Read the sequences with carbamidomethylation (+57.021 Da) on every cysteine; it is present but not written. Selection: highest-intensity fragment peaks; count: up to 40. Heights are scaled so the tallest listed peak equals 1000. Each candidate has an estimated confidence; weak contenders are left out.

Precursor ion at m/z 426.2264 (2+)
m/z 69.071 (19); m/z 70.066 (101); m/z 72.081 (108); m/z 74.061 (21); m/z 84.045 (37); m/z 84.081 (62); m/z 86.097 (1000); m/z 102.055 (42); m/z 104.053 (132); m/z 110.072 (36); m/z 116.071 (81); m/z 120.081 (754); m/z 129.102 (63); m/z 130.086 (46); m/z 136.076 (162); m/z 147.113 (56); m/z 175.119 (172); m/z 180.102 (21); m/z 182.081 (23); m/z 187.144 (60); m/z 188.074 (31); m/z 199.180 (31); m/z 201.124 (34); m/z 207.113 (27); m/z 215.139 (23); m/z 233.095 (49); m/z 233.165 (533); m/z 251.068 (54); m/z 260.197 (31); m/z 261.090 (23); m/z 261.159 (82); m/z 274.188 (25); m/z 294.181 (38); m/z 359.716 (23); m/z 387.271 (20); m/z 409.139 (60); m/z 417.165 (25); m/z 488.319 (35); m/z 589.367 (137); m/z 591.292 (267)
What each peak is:
y1	175.12
y2	274.19
y5	591.29
b2	261.16
a2	233.17
internal-ME-CO	233.10
internal-ME	261.09
Imm-V	72.08
Imm-E-H2O	84.05
Imm-L/I	86.10
Imm-E	102.06
Imm-M	104.05
Imm-F	120.08
What it could be:
  FLGMEVR (confidence 60%)
  something unlisted (confidence 40%)
Neutral mass: 850.438 Da

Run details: Digestion enzyme: trypsin. Peptides were fragmented with HCD and the spectra were recorded on Q Exactive.